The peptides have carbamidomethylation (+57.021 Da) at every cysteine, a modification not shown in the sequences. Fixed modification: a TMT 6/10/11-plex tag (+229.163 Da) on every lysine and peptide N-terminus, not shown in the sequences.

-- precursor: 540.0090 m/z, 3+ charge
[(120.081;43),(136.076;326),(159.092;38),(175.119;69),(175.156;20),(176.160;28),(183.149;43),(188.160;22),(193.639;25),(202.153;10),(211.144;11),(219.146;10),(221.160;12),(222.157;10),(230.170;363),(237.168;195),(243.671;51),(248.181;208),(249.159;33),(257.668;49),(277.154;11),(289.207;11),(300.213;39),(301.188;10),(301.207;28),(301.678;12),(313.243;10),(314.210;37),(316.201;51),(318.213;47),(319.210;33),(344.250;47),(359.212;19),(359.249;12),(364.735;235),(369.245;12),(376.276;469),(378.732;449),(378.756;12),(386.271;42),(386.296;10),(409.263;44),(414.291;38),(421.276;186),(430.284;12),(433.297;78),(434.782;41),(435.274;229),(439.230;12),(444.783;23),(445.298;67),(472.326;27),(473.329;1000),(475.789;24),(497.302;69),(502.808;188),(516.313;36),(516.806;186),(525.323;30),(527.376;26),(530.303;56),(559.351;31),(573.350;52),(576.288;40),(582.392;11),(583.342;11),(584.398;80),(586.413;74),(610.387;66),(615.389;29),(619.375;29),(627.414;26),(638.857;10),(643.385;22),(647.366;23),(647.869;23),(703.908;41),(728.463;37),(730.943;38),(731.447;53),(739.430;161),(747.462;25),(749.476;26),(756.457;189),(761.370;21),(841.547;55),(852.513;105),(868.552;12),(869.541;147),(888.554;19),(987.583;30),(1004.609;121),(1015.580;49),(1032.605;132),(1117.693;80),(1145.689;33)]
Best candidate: RQLELYLPK
Probability: 99%
PTMs: only the fixed ones; Monoisotopic mass: 1617.0020 Da; Error: +2.0 ppm; Matched intensity: 66%; From protein: Plasma serine protease inhibitor (SERPINA5, P05154); Residues: 297-305; Protein's organism: Homo sapiens; Neutral mass: 1617.005 Da
Ion assignments: 136.076: Imm-Y, 183.149: int LP-28, 193.639: b1^2+, 211.144: int LP, 230.170: cleaved tag, 237.168: y2^2+, 249.159: b2-17^2+, 257.668: b2^2+, 277.154: int LY, 314.210: b3^2+, 359.249: y1-17, 376.276: y1, 378.732: b4^2+, 386.271: b1, 435.274: b5^2+, 473.329: y2, 497.302: b2-17, 516.806: b6^2+, 573.350: b7^2+, 586.413: y3, 610.387: b3-17, 627.414: b3, 728.463: a4, 739.430: b4-17, 749.476: y4, 756.457: b4, 841.547: a5, 852.513: b5-17, 869.541: b5, 1004.609: a6, 1015.580: b6-17, 1032.605: b6, 1117.693: a7, 1145.689: b7

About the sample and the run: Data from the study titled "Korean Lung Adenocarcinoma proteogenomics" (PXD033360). The sample is from Homo sapiens. The sample: material: lung tissue; clinical group: never-smoker lung adenocarcinoma without EGFR or ALK alteration; extract: tryptic peptides, high-pH reversed-phase fraction, global proteome; fraction: 17. Protease for the digest: trypsin. Run on Q Exactive, fragmented with HCD.